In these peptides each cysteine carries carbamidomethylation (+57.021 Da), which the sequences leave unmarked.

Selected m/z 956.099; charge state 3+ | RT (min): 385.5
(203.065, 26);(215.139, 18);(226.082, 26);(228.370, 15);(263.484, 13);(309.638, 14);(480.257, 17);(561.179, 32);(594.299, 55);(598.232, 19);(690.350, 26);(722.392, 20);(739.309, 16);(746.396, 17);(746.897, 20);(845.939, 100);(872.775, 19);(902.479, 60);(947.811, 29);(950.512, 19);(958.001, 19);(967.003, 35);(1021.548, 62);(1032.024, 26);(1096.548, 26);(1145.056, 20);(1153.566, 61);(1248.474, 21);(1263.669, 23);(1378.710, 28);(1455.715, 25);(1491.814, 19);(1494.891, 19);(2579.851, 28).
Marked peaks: 480.257 = y(4)+, 594.299 = y(5)+, 722.392 = y(6)+, 950.512 = y(8)+, 1021.548 = y(9)+, 1263.669 = y(11)+, 1378.710 = y(12)+, 746.396 = y(13)++, 845.939 = y(15)++, 902.479 = y(16)++, 967.003 = y(17)++, 1153.566 = y(20)++, 203.065 = b(2)+, 561.179 = b(5)+, 958.001 = y(17)-H2O++, 1145.056 = y(20)-NH3++, 746.897 = y(13)++ iso1
Best candidate: SDDNEDEEEIAQIDEIADLKNASFR
Assignment confidence: confident
Chemical formula: C118H184N32O51
Calculated monoisotopic mass: 2865.2788 Da
Cleavages seen: 13 of 24
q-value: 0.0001
Protein: Uncharacterized protein (TRIADDRAFT_54423, B3RRZ8)
Residues: 601-625
Precursor neutral mass: 2865.275 Da
Stretches of unproven order: S1-D2, D3-E5, D6-E8, A11-Q12, E15-I16, D18-L19, A22-R25

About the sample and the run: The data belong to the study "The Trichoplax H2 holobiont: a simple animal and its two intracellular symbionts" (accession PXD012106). The biological material was derived from Trichoplax sp. H2. Recorded for this sample: material: whole animals. Proteins were digested with trypsin. Tandem mass spectra were obtained on Q Exactive by means of HCD fragmentation.